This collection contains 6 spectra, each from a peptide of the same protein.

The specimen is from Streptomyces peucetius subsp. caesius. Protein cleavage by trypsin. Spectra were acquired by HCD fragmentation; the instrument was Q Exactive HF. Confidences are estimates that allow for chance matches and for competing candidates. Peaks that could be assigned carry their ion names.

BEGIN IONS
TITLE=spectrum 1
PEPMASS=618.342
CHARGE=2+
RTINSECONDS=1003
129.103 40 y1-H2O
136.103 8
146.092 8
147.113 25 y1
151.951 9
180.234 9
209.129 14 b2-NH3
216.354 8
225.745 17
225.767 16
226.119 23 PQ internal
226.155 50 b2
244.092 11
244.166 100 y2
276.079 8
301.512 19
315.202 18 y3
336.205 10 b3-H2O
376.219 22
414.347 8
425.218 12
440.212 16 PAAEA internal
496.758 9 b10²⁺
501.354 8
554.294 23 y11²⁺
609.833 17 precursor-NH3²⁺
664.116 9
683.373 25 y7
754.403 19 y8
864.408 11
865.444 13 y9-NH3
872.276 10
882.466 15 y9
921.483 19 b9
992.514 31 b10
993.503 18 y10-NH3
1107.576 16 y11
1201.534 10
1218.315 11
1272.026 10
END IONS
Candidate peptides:
  KPQQAPAAEAPK (99%)

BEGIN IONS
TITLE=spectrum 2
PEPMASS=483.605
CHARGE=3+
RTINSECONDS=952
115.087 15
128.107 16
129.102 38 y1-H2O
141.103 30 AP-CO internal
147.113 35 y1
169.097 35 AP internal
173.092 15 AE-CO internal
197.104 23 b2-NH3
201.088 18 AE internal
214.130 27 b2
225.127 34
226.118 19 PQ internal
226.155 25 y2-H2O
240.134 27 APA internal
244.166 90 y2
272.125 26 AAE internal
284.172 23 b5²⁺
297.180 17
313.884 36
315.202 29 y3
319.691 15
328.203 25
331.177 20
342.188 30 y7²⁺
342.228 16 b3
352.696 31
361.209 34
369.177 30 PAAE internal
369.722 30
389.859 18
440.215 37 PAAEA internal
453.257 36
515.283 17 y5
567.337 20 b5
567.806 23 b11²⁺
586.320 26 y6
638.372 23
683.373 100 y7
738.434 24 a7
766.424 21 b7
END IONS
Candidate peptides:
  GRKPQQAPAAEAPK (95%)

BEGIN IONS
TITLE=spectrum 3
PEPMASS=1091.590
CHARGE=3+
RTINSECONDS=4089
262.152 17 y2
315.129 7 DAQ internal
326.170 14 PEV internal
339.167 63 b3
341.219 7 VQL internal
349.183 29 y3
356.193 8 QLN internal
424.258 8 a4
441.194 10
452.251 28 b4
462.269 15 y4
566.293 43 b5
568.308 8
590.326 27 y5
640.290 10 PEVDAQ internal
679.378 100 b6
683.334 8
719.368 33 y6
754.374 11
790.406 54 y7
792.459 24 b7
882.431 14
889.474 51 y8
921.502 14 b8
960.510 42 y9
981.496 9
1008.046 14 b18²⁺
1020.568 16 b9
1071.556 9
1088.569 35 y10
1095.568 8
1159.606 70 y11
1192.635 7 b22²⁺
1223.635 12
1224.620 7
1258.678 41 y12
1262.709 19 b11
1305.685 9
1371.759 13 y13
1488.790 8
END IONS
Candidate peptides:
  [Gln->pyro-Glu]-QVQLNILEVKNPEVDAQLVAQAVAEQLSSR (99%)

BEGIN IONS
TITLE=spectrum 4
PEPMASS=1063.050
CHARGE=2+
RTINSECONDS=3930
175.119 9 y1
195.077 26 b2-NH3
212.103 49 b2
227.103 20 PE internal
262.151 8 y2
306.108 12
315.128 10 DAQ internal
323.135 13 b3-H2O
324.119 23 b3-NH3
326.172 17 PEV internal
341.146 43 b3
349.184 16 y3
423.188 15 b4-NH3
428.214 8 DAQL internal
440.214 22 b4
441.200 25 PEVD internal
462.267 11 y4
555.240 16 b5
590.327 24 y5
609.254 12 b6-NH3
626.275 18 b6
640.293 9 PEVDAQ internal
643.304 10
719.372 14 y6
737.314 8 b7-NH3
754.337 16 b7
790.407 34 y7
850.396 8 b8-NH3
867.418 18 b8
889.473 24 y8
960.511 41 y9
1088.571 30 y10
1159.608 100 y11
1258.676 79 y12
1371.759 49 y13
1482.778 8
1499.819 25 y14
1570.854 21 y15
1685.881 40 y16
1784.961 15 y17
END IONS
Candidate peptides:
  NPEVDAQLVAQAVAEQLSSR (99%)

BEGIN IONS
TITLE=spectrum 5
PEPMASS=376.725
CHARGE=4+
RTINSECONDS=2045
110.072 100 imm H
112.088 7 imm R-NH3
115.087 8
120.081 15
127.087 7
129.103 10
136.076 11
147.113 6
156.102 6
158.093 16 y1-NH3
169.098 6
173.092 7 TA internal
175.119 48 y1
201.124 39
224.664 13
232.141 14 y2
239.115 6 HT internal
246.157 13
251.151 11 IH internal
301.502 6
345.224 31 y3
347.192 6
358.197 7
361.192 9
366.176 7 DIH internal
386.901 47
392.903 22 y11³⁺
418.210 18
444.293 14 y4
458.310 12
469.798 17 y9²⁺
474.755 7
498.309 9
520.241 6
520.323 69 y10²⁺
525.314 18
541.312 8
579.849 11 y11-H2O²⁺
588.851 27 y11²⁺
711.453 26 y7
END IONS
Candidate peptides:
  VDIHTARPGIVIGR (99%)

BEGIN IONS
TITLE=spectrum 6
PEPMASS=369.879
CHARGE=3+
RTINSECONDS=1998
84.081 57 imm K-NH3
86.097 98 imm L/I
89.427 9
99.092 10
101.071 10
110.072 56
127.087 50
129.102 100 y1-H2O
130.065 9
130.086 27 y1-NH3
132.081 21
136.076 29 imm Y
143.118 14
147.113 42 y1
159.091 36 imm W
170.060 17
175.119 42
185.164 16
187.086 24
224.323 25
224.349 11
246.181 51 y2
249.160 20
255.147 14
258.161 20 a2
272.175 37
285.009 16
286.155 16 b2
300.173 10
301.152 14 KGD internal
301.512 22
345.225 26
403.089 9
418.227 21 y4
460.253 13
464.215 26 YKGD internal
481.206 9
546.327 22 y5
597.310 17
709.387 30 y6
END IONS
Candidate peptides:
  VWIYKGDVK (98%)

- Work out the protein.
  Small ribosomal subunit protein uS3 (rpsC, A0ABY6ID65).

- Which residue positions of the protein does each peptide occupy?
  VDIHTARPGIVIGR (65-78), QVQLNILEVKNPEVDAQLVAQAVAEQLSSR (97-126), NPEVDAQLVAQAVAEQLSSR (107-126), VWIYKGDVK (199-207), GRKPQQAPAAEAPK (246-259), KPQQAPAAEAPK (248-259).

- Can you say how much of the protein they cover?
  24% of the protein: 67 of 276 residues.